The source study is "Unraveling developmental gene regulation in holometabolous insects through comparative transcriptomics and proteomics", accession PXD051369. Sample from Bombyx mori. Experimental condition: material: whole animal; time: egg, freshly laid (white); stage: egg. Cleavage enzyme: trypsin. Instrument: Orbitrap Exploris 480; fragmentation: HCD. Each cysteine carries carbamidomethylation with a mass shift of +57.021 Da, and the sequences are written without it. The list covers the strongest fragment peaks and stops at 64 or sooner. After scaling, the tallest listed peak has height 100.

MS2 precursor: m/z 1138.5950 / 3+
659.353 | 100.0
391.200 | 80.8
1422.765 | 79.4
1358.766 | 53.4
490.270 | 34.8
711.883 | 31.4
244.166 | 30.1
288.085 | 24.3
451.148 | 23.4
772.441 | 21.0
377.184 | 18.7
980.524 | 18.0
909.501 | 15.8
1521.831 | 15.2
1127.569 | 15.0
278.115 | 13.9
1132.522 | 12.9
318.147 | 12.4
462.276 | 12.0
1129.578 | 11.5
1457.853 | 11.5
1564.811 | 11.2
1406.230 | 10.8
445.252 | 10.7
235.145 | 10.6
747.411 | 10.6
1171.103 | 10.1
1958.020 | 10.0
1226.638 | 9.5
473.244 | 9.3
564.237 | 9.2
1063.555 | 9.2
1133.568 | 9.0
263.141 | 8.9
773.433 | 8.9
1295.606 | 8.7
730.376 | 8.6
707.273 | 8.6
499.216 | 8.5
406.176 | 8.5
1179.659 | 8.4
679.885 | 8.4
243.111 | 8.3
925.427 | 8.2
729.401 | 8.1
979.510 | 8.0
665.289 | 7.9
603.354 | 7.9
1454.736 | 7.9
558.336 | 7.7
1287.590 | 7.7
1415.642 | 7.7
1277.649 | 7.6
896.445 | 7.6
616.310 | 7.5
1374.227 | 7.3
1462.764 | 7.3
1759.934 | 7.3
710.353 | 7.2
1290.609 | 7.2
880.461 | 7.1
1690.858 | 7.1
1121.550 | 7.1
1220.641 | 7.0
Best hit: LNYVISGINVYNQDADIVPVVM(ox)AHLPAGTSAR
ID confidence: 90%
Molecular formula: C151H241N41O47S; Error: +5.3 ppm; Matched intensity: 66%; Backbone bonds with an ion: 15 of 31; Protein match: Egg-specific protein (693022, Q17219); Taxon: Bombyx mori; Observed mass: 3412.763 Da
Fragment ions: 235.145 [int YV-CO]; 243.111 [int NQ]; 263.141 [int YV]; 278.115 [int NY]; 377.184 [int NYV]; 391.200 [b_3]; 406.176 [int YNQ]; 462.276 [a_4]; 473.244 [b_4-NH3]; 490.270 [b_4]; 603.354 [b_5]; 659.353 [y_7]; 679.885 [y_14-CH4SO²⁺]; 711.883 [y_14²⁺]; 729.401 [b_7-H2O]; 730.376 [b_7-NH3]; 747.411 [b_7]; 772.441 [y_8]; 909.501 [y_9]; 980.524 [y_10]; 1127.569 [y_11]; 1171.103 [y_22²⁺]; 1220.641 [y_23²⁺]; 1226.638 [y_12]; 1277.649 [y_24²⁺]; 1358.766 [y_14-CH4SO]; 1374.227 [y_27-CH4SO²⁺]; 1406.230 [y_27²⁺]; 1422.765 [y_14]; 1462.764 [y_28²⁺]; 1521.831 [y_15]